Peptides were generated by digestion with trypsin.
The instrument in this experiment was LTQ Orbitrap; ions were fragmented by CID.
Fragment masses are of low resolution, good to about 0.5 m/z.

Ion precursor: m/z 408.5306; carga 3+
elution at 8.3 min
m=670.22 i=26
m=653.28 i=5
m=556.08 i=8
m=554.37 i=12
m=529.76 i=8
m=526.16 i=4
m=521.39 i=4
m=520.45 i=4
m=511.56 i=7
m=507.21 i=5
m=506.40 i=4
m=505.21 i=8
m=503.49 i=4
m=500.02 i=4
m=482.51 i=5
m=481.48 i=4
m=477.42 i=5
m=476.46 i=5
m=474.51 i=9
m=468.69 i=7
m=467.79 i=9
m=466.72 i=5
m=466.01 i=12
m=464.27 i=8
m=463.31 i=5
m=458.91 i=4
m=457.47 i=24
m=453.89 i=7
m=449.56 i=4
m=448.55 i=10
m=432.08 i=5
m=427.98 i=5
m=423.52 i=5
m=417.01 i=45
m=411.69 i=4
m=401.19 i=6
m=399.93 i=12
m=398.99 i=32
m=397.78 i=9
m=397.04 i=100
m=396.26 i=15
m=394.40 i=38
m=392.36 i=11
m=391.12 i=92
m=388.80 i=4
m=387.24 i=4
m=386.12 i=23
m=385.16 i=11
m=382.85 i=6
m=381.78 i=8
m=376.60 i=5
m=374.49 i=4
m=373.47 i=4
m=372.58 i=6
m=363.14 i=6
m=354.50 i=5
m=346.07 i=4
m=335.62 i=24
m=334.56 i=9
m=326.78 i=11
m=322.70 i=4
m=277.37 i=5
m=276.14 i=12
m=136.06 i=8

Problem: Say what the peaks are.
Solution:
y2 +TR 276.14
y3 +D 391.12
y5++ +NY 334.56
b3 +RVE 385.16
b6 +GNN 670.22
b6++ 335.62
b7++ +Y 417.01
b8++ +D 474.51
b6-H2O++ 326.78
immonium Y 136.06

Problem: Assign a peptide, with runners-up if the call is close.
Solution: RVEGNNYDTR - 0.98

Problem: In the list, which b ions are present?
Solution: b3, b6, b7 and b8.

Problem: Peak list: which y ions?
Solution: y2, y3 and y5.